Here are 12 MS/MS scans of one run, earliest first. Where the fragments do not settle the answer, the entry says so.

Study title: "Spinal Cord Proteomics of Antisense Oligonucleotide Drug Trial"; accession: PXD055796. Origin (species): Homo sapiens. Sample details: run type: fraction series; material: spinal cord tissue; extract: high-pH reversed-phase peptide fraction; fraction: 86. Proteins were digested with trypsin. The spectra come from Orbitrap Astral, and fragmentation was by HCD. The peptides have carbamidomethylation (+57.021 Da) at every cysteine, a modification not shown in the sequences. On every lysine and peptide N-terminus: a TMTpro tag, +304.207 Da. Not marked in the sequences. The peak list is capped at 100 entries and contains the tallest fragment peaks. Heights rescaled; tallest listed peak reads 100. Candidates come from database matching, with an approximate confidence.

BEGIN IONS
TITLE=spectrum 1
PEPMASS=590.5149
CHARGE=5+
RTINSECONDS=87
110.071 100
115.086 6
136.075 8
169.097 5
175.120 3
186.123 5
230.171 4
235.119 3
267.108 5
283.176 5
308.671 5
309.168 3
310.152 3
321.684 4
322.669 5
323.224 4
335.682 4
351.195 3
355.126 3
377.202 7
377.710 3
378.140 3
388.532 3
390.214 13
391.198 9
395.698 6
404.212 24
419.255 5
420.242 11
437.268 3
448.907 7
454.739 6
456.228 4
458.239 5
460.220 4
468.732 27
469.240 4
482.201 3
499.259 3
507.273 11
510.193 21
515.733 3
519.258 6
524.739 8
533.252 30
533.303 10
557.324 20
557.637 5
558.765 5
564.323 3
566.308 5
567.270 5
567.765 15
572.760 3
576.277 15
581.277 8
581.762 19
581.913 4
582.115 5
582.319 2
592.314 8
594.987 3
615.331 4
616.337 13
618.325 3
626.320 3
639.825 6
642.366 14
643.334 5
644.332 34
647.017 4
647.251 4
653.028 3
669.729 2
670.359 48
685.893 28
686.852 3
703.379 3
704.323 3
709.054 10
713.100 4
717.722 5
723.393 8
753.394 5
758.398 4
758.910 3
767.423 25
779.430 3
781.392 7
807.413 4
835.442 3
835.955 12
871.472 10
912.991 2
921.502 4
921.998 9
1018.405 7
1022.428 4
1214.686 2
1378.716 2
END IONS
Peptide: DSHHPARTAHYGSLPQKSHGR via the M+1 peak [0.90]
Mods: only the fixed ones; Molecular formula: C115[13C]14H201N39[15N]4O36; Calculated mass: 2946.5570 Da; Bond coverage: 12 of 20; Protein match: Myelin basic protein (MBP, P02686); Order not fixed by the main ion series: P5-R7, G12-L14, P15-K17, S18-G20
Peak labels:
y1 175.120
y4 456.228
y7²⁺ 557.324
y10²⁺ 685.893
y11²⁺ 767.423
y12²⁺ 835.955
y12³⁺ 557.637
y13²⁺ 871.472
y14²⁺ 921.998
b1 420.242
b2 507.273
b3 644.332
b3²⁺ 322.669
b4 781.392
b4²⁺ 391.198
y11-NH3²⁺ 758.910
y14-H2O²⁺ 912.991
b3-H2O 626.320
b20-NH3²⁺ 1378.716
a3 616.337
a4 753.394
internal-TAH 310.152
imm. H 110.071
imm. Y 136.075

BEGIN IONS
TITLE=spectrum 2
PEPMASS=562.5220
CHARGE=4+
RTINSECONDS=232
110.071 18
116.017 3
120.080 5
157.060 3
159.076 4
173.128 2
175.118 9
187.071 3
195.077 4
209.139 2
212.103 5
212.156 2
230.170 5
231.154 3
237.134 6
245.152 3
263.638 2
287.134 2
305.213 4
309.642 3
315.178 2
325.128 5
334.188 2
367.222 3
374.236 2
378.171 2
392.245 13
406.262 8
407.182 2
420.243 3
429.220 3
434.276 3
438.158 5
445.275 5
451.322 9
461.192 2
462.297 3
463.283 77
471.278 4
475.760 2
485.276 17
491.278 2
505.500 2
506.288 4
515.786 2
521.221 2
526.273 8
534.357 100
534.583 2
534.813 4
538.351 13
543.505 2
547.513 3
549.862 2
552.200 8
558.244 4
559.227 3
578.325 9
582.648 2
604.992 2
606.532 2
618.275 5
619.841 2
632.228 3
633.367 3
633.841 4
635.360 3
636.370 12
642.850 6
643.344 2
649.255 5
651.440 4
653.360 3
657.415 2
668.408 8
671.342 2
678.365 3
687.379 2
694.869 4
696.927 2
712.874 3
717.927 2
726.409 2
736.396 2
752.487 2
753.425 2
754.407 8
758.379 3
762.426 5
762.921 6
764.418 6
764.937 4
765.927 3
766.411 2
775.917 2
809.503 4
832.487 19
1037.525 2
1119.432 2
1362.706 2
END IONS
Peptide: SPFPVHVSEACNPN(+0.98)ACR [0.80]; else SPFPVHVSEACNPNACR via the M+1 peak [0.05]
Protein match: Filamin-C (FLNC, Q14315)
Peak labels, assuming the first:
y1 175.118
y4 521.221
y5 618.275
y5²⁺ 309.642
b1 392.245
b3 636.370
b5 832.487
b6²⁺ 485.276
b7²⁺ 534.813
b8²⁺ 578.325
b9²⁺ 642.850
b10²⁺ 678.365
b11²⁺ 758.379
y7-NH3²⁺ 438.158
b9-H2O²⁺ 633.841
internal-PVH 334.188
imm. H 110.071
imm. F 120.080
tag ion 305.213

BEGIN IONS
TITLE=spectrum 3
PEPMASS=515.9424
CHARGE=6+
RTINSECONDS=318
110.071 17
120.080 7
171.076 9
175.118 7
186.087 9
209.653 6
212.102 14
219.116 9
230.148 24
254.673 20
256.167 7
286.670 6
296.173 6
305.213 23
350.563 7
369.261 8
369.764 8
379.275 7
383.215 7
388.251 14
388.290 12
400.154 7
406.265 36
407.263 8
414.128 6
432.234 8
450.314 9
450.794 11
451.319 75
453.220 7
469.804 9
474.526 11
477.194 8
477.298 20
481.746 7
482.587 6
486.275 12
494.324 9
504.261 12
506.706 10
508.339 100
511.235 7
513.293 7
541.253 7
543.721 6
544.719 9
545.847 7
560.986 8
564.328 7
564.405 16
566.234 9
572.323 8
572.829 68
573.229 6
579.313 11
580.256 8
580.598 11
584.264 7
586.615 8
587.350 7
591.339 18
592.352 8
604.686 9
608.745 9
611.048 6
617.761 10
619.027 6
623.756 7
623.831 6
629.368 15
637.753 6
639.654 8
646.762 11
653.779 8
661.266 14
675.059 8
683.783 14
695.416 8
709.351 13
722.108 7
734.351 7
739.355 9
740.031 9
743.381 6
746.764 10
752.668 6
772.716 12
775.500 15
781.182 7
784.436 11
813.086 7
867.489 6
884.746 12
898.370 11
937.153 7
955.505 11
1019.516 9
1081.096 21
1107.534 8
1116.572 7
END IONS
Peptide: KYEDICPSTHNM(+15.99)DVPNIK via the M+1 peak [0.70]; else KYEDICP(+15.99)STHNMDVPNIK via the M+1 peak [0.15]
Peak labels, assuming the first:
y1 451.319
y2 564.405
y4 775.500
y4²⁺ 388.251
b1²⁺ 369.261
b2²⁺ 450.794
b4²⁺ 572.829
b5²⁺ 629.368
b13³⁺ 739.355
imm. H 110.071
tag ion 305.213
b1²⁺ iso1 369.764

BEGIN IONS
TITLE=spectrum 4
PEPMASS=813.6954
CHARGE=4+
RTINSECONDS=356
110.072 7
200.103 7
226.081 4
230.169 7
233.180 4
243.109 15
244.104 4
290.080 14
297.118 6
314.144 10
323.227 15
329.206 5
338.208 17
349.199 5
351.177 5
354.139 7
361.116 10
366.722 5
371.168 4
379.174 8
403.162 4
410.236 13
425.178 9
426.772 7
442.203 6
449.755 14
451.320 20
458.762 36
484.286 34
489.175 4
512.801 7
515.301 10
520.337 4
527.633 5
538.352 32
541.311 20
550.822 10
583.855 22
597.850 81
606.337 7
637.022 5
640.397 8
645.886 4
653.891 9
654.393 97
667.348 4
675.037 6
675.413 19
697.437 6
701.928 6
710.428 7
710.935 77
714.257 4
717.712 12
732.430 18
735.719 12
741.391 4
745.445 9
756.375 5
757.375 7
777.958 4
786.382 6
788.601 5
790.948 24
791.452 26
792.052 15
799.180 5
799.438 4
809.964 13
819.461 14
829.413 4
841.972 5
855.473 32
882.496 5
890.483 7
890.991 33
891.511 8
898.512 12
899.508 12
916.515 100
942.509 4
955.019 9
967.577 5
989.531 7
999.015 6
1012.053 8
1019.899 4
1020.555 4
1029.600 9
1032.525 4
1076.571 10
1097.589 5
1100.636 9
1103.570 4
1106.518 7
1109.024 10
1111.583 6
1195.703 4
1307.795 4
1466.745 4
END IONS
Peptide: KDDGGIIICEAQNQALPSGHSK via the M+1 peak [0.98]
Mods: only the fixed ones; Molecular formula: C121[13C]21H235N33[15N]6O44S; Calculated mass: 3249.7597 Da; Bond coverage: 20 of 21; Protein match: Cell adhesion molecule 4 (CADM4, Q8NFZ8); Order not fixed by the main ion series: K1-D2
Peak labels:
y1 451.320
y2 538.352
y3 675.413
y3²⁺ 338.208
y4 732.430
y4²⁺ 366.722
y5 819.461
y5²⁺ 410.236
y6 916.515
y6²⁺ 458.762
y7 1029.600
y7²⁺ 515.301
y8 1100.636
y8²⁺ 550.822
b2²⁺ 426.772
b3 967.577
b3²⁺ 484.286
b4²⁺ 512.801
b5²⁺ 541.311
b6²⁺ 597.850
b7 1307.795
b7²⁺ 654.393
b8²⁺ 710.935
b9²⁺ 790.948
b10²⁺ 855.473
b11²⁺ 890.991
b12²⁺ 955.019
b13²⁺ 1012.053
b15²⁺ 1111.583
y2-H2O 520.337
y3-H2O²⁺ 329.206
y6-H2O 898.512
y6-H2O²⁺ 449.755
y9-NH3²⁺ 606.337
y17-H2O²⁺ 1076.571
b7-NH3²⁺ 645.886
b8-H2O²⁺ 701.928
internal-AQ 200.103
internal-QN 243.109
internal-CE 290.080
internal-AQN 314.144
internal-CEA 361.116
internal-QNQ 371.168
internal-PSGH 379.174
internal-ICE 403.162
internal-AQNQ 442.203
internal-CEAQ 489.175
imm. H 110.072
b9²⁺ iso1 791.452
y6-H2O iso1 899.508

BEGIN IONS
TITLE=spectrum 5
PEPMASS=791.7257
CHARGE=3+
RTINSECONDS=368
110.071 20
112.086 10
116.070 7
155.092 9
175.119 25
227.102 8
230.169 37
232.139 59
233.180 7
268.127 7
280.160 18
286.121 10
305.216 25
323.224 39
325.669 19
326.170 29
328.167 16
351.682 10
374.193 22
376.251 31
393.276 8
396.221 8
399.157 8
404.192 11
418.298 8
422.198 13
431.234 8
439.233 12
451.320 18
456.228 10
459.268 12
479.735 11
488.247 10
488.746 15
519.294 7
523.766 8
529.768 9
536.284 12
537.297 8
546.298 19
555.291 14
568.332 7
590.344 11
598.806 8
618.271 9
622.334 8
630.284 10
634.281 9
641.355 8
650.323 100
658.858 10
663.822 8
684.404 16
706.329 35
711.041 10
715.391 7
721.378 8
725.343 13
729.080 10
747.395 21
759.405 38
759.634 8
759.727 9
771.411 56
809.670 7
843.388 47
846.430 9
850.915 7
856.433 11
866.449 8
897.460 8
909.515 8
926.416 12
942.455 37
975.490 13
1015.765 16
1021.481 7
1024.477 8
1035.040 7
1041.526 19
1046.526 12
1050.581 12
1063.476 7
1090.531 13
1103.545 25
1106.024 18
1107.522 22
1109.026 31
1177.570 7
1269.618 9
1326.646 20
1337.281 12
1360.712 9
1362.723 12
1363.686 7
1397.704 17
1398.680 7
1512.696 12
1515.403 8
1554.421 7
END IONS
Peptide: ACNPLDAGPMVVHCSAGVGR via the M+1 peak [0.99]
Mods: only the fixed ones; Molecular formula: C92[13C]7H163N29[15N]2O30S3; Calculated mass: 2371.1520 Da; Bond coverage: 16 of 19; Protein match: Receptor-type tyrosine-protein phosphatase F (PTPRF, P10586); Order not fixed by the main ion series: P4-L5, P9-M10, A16-G17
Peak labels:
y1 175.119
y2 232.139
y5 459.268
y6 546.298
y7 706.329
y8 843.388
y8²⁺ 422.198
y9 942.455
y10 1041.526
y12 1269.618
y13 1326.646
y13²⁺ 663.822
y15 1512.696
b1 376.251
b2 536.284
b3 650.323
b6 975.490
b7 1046.526
b8 1103.545
b17²⁺ 1021.481
b19-H2O²⁺ 1090.531
a3 622.334
internal-GPM 286.121
internal-PLD 326.170
internal-PMV 328.167
imm. H 110.071
imm. R-NH3 112.086
tag ion 305.216

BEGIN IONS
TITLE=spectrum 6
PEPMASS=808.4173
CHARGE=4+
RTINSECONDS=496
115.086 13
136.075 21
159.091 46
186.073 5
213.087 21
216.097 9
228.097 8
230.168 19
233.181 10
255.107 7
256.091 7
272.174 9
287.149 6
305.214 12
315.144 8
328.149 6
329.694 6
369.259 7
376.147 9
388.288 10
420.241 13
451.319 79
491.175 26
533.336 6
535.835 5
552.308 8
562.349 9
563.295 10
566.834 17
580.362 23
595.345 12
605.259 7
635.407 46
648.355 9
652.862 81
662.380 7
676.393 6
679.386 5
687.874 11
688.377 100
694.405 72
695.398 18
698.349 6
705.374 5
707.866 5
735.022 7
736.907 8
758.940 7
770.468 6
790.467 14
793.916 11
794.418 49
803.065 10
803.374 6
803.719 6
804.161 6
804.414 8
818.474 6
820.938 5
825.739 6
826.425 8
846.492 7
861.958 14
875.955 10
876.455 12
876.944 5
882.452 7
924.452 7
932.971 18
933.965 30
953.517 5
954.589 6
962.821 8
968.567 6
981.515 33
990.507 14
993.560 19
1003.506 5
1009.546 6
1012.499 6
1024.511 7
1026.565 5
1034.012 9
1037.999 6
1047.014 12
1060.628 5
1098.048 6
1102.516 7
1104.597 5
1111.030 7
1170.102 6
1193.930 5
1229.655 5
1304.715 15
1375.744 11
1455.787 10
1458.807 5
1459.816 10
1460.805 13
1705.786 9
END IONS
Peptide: KYTMGDAPDYDRSQ(+0.98)WLNEK [0.75]; else KYTMGDAPDYDRSQWLNEK via the M+1 peak [0.15]
Peak labels, assuming the first:
y1 451.319
y2 580.362
y3 694.405
y5 993.560
b1²⁺ 369.259
b4²⁺ 566.834
b5²⁺ 595.345
b6 1304.715
b6²⁺ 652.862
b7 1375.744
b7²⁺ 688.377
b8²⁺ 736.907
b9²⁺ 794.418
b10²⁺ 875.955
y2-H2O 562.349
y3-H2O 676.393
y4-NH3 790.467
y6-H2O 1104.597
y14-H2O²⁺ 1012.499
b7-H2O²⁺ 679.386
b8-NH3 1455.787
b11-H2O²⁺ 924.452
b14-NH3²⁺ 1111.030
precursor-NH3⁴⁺ 804.161
internal-PD 213.087
internal-PDY 376.147
internal-PDYD 491.175
imm. Y 136.075
imm. W 159.091
tag ion 305.214
precursor-NH3⁴⁺ iso1 804.414
b10²⁺ iso1 876.455

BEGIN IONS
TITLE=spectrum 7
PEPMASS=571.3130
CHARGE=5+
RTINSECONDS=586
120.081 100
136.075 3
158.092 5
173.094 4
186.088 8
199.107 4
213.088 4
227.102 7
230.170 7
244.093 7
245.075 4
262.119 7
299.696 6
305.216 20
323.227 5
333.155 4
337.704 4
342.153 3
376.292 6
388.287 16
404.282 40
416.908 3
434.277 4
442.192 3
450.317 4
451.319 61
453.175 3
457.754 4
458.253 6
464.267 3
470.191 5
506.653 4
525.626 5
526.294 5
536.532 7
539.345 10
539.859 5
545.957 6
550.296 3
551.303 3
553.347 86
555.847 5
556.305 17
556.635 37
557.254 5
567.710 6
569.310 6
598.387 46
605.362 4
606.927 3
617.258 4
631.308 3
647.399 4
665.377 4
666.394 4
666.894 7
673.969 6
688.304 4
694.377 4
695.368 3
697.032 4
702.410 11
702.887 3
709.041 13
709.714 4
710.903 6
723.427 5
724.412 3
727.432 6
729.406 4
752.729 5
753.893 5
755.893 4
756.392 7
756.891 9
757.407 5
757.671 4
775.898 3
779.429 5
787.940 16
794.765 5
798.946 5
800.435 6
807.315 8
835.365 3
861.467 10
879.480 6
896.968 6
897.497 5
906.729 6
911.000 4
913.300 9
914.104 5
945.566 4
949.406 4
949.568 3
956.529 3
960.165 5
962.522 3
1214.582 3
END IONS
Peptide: VPDGKPENEFAFNAEFK via the M+1 peak [0.95]
Mods: only the fixed ones; Molecular formula: C113[13C]21H202N24[15N]6O37; Calculated mass: 2850.5374 Da; Bond coverage: 8 of 16; Protein match: Inorganic pyrophosphatase (PPA1, Q15181); Order not fixed by the main ion series: P2-K5, P6-E7, N8-E9, A11-A14
Peak labels:
y1 451.319
y2 598.387
y2²⁺ 299.696
y3 727.432
b1 404.282
b5²⁺ 553.347
b7²⁺ 666.394
b9²⁺ 787.940
b10²⁺ 861.467
b9-NH3²⁺ 779.429
a1 376.292
precursor-NH3⁵⁺ 567.710
internal-NA-CO 158.092
internal-NA 186.088
internal-PE-CO 199.107
internal-PD 213.088
internal-PE 227.102
internal-EN 244.093
internal-FN 262.119
internal-AFN 333.155
internal-PENE 470.191
internal-PENEF 617.258
internal-PDGK 702.410
imm. F 120.081
tag ion 305.216
b7²⁺ iso1 666.894

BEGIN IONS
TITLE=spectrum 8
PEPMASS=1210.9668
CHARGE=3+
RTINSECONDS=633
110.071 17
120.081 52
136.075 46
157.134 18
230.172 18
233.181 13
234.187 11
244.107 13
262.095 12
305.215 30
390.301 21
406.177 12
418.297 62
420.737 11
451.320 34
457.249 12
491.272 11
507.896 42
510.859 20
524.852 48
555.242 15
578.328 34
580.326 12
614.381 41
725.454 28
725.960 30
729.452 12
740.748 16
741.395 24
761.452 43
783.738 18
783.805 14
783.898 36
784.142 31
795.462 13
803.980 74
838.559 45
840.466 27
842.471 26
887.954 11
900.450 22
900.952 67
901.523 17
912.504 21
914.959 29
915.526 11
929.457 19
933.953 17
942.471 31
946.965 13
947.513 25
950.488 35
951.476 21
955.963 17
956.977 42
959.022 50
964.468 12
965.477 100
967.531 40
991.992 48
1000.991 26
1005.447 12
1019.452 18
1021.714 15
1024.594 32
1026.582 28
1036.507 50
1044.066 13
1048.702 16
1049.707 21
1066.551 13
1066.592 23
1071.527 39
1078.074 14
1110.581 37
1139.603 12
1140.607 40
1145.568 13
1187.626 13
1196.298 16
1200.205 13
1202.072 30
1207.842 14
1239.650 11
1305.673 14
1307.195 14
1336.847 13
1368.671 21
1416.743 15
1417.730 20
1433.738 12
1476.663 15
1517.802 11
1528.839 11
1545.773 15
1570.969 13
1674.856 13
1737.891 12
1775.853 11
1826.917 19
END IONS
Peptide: TKPIWTRN(+0.98)PDDITNEEYGEFYK via the M+1 peak [0.75]
Peak labels:
y1 451.320
y2 614.381
y3 761.452
y5 947.513
y6 1110.581
y8 1368.671
b2 838.559
b4 1048.702
b4²⁺ 524.852
b8²⁺ 803.980
b11²⁺ 967.531
b8-NH3²⁺ 795.462
b11-NH3²⁺ 959.022
b15-NH3²⁺ 1187.626
imm. F 120.081
imm. Y 136.075
tag ion 305.215
b4 iso1 1049.707

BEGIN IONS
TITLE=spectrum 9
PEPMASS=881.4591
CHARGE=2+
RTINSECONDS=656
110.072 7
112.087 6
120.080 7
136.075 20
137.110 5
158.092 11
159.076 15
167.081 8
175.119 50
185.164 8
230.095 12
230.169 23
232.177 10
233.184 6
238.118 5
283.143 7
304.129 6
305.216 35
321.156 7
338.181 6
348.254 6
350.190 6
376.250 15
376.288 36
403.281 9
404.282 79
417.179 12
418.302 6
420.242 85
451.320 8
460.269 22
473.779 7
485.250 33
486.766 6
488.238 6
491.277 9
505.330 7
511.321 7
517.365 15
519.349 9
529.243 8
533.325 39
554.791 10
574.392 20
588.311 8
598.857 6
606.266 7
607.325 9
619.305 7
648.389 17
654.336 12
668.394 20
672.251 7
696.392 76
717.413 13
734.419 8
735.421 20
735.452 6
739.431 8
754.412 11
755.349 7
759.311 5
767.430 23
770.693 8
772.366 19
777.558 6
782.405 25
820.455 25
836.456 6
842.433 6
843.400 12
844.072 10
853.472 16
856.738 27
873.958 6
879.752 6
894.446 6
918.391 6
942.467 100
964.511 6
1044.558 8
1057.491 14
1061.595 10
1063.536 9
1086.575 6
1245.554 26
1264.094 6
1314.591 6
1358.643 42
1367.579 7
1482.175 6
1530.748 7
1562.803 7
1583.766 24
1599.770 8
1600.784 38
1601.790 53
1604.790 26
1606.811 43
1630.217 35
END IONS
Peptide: VIGMDVAASEFYR [0.99]
Mods: only the fixed ones; Molecular formula: C73[13C]7H125N17[15N]2O23S; Calculated mass: 1760.9092 Da; Bond coverage: 11 of 12; Order not fixed by the main ion series: S9-E10
Peak labels:
y1 175.119
y2 338.181
y3 485.250
y6 772.366
y7 843.400
y8 942.467
y9 1057.491
y11 1245.554
y12 1358.643
b1 404.282
b2 517.365
b3 574.392
b5 820.455
b8 1061.595
y1-NH3 158.092
y2-NH3 321.156
a1 376.288
internal-IGMD 417.179
imm. R-NH3 112.087
imm. F 120.080
imm. Y 136.075
tag ion 305.216

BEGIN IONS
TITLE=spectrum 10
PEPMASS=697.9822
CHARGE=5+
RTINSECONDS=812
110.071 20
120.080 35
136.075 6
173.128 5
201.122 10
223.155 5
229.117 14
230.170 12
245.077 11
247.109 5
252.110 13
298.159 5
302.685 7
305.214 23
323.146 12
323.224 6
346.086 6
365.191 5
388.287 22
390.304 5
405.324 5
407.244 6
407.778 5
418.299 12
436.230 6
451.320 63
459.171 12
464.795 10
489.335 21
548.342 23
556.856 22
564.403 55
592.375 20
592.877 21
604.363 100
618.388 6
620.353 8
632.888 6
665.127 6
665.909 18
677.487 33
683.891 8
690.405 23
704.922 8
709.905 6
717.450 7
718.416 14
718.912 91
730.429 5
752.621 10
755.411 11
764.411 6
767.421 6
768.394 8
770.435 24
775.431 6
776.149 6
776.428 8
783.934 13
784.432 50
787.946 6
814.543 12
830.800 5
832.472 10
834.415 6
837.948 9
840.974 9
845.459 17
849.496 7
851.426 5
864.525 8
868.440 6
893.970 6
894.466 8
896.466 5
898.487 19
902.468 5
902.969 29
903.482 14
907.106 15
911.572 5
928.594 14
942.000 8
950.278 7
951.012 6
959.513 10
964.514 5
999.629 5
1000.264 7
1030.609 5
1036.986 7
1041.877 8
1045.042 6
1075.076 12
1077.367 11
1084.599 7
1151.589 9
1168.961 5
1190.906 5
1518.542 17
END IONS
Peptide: LADIDKDGMLDDDEFALANHLIK via the M+1 peak [0.99]
Mods: only the fixed ones; Molecular formula: C136[13C]21H253N31[15N]6O48S; Calculated mass: 3483.8741 Da; Bond coverage: 22 of 22; Protein match: EH domain-containing protein 3 (EHD3, Q9NZN3); Order not fixed by the main ion series: none
Peak labels:
y1 451.320
y2 564.403
y3 677.487
y4 814.543
y4²⁺ 407.778
y5 928.594
y5²⁺ 464.795
y6 999.629
y7²⁺ 556.856
y8²⁺ 592.375
y9²⁺ 665.909
y10²⁺ 730.429
y11²⁺ 787.946
y12²⁺ 845.459
y13²⁺ 902.969
y14²⁺ 959.513
b1 418.299
b2 489.335
b3 604.363
b4 717.450
b5 832.472
b6²⁺ 632.888
b7²⁺ 690.405
b8²⁺ 718.912
b9²⁺ 784.432
b10²⁺ 840.974
b11²⁺ 898.487
b15²⁺ 1151.589
y5-NH3 911.572
y7-NH3²⁺ 548.342
y13-H2O²⁺ 893.970
y13-NH3²⁺ 894.466
y14-NH3²⁺ 951.012
y16-NH3²⁺ 1045.042
b8-H2O²⁺ 709.905
b9-H2O²⁺ 775.431
a1 390.304
internal-DI-CO 201.122
internal-DI 229.117
internal-DE 245.077
internal-NH 252.110
internal-ANH 323.146
internal-DDD 346.086
internal-NHL 365.191
internal-LANH 436.230
internal-LDDD 459.171
imm. H 110.071
imm. F 120.080
tag ion 305.214
y8²⁺ iso1 592.877

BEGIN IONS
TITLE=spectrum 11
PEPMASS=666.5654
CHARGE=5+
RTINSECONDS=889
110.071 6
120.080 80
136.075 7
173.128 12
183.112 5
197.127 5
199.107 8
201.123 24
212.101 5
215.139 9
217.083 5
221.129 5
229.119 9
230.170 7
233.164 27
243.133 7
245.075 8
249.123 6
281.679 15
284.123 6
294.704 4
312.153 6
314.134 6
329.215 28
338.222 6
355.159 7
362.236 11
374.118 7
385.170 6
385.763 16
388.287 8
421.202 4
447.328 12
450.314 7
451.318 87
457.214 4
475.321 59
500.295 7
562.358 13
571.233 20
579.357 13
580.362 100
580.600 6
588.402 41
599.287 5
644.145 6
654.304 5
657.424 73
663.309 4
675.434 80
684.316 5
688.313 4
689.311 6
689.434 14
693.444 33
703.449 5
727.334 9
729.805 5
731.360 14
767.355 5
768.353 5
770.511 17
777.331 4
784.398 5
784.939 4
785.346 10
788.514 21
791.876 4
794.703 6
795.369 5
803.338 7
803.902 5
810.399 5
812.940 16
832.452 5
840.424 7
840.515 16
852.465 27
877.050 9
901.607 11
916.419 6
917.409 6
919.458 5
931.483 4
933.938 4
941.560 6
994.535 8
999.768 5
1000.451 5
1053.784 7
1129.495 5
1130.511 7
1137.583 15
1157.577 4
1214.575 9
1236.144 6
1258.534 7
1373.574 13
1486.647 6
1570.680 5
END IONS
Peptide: GIISILDEECLRPGEATDLTFLEK via the M+1 peak [0.99]
Mods: only the fixed ones; Molecular formula: C135[13C]14H245N31[15N]4O47S; Calculated mass: 3326.7929 Da; Bond coverage: 13 of 23; Protein match: Unconventional myosin-Ic (MYO1C, O00159); Order not fixed by the main ion series: D7-R12, P13-D18
Peak labels:
y1 451.318
y2 580.362
y3 693.444
y4 840.515
y5 941.560
y12²⁺ 812.940
b1 362.236
b2 475.321
b3 588.402
b4 675.434
b5 788.514
b6 901.607
b12²⁺ 852.465
b18²⁺ 1137.583
y2-H2O 562.358
y2-H2O²⁺ 281.679
y3-H2O²⁺ 338.222
b4-H2O 657.424
b5-H2O 770.511
b20-NH3²⁺ 1236.144
a2 447.328
internal-IS-CO 173.128
internal-IS-H2O 183.112
internal-LT-H2O 197.127
internal-IS 201.123
internal-LT 215.139
internal-TD 217.083
internal-TF-CO 221.129
internal-LD 229.119
internal-LE 243.133
internal-DE 245.075
internal-TF 249.123
internal-PGE 284.123
internal-PGEA 355.159
internal-DEE 374.118
internal-PGEATD 571.233
imm. F 120.080

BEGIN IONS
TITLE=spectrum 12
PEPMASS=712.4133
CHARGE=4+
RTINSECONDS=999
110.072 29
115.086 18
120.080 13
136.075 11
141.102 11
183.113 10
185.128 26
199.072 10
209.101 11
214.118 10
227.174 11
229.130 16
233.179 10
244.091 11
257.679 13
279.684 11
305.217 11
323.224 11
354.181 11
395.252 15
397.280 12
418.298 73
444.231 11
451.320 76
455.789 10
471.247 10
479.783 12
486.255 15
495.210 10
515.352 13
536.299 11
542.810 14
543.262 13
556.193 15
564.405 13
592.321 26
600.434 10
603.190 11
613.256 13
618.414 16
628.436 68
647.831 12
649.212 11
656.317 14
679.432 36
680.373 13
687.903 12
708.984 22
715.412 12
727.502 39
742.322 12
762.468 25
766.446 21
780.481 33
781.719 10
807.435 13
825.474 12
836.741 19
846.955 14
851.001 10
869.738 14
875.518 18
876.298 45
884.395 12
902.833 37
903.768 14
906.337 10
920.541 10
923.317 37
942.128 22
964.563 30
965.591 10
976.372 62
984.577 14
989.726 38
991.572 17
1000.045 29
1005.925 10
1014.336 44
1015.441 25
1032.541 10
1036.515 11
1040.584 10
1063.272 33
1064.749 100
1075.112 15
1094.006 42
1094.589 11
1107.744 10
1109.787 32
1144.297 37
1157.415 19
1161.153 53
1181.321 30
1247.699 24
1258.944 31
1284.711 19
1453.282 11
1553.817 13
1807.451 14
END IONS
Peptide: LPIVN(+0.98)EDDELVAIIARTDLK [0.80]
Peak labels:
y1 451.320
y2 564.405
y3 679.432
y4 780.481
b1 418.298
b2 515.352
b3 628.436
b4 727.502
y4-H2O 762.468
tag ion 305.217